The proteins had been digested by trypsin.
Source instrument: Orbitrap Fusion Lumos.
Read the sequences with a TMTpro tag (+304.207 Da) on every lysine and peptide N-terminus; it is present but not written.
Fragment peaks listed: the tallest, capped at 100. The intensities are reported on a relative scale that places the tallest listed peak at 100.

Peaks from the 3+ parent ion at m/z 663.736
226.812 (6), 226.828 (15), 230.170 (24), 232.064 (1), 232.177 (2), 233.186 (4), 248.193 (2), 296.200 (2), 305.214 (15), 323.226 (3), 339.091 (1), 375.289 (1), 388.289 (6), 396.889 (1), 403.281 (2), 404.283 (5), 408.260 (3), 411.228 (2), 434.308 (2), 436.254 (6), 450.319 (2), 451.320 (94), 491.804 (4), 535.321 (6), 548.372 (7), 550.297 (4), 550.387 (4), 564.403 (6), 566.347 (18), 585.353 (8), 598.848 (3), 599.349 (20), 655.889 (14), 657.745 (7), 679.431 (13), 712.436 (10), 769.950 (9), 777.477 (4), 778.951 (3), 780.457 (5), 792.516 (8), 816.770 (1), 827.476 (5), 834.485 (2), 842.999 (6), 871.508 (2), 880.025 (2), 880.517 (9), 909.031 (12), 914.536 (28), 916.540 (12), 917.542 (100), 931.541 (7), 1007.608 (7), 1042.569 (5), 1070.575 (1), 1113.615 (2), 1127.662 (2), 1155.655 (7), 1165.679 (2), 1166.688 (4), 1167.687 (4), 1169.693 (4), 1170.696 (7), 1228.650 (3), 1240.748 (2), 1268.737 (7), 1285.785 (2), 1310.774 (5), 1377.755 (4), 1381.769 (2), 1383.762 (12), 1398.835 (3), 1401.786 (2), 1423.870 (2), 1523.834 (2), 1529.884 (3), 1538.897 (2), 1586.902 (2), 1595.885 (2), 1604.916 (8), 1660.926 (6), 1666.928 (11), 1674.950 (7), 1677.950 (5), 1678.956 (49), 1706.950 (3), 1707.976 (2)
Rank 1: MNKSQLIDK
Estimated probability: 99%
Chemical formula: C69[13C]21H156N16[15N]6O24S; Explained intensity: 33%; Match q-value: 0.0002; Neutral mass: 1988.186 Da; Order not fixed by the main ion series: none
Interpreted peaks:
305.214	intact tag
408.260	a1
436.254	b1
451.320	y1
491.804	b3^2
535.321	b4^2
550.297	b2
566.347	y2
599.349	b5^2
655.889	b6^2
679.431	y3
712.436	b7^2
769.950	b8^2
777.477	y8^2
792.516	y4
1007.608	y6
1310.774	b6
1423.870	b7
1538.897	b8